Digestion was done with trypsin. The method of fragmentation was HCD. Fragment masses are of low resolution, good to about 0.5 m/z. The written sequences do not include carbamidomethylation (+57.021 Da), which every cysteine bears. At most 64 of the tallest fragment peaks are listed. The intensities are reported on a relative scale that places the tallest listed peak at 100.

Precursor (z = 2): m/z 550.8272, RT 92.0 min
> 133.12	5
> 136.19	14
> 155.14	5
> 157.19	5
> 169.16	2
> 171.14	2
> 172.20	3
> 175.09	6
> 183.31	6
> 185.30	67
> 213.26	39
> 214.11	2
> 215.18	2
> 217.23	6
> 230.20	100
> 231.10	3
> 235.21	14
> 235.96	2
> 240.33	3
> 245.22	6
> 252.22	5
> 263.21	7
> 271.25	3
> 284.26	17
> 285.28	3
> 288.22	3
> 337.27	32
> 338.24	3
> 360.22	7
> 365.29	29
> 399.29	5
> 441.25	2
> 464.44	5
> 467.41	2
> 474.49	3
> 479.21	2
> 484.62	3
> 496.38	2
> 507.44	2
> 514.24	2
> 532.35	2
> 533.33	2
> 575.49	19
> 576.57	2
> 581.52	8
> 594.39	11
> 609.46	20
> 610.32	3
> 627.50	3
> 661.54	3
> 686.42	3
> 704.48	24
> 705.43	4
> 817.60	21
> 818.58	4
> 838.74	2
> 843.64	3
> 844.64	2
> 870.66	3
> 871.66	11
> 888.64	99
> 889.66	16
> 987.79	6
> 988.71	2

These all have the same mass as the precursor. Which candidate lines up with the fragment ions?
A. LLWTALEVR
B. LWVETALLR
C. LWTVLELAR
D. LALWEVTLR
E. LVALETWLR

E. Number of matched b and y ions: 3 for A, 4 for B, 2 for C, 5 for D and 11 for E.

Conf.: 99%
Marked peaks: {"157.19": "y1-H2O+", "175.09": "y1+", "185.30": "a2+", "213.26": "b2+", "271.25": "y2-NH3+", "284.26": "b3+", "474.49": "y3+", "575.49": "y4+", "576.57": "y4+ M+1", "609.46": "b6-H2O+", "610.32": "b6-H2O+ M+1", "627.50": "b6+", "686.42": "y5-H2O+", "704.48": "y5+", "705.43": "y5+ M+1", "817.60": "y6+", "818.58": "y6+ M+1", "870.66": "y7-H2O+", "871.66": "y7-NH3+", "888.64": "y7+", "889.66": "y7+ M+1", "987.79": "y8+", "988.71": "y8+ M+1"}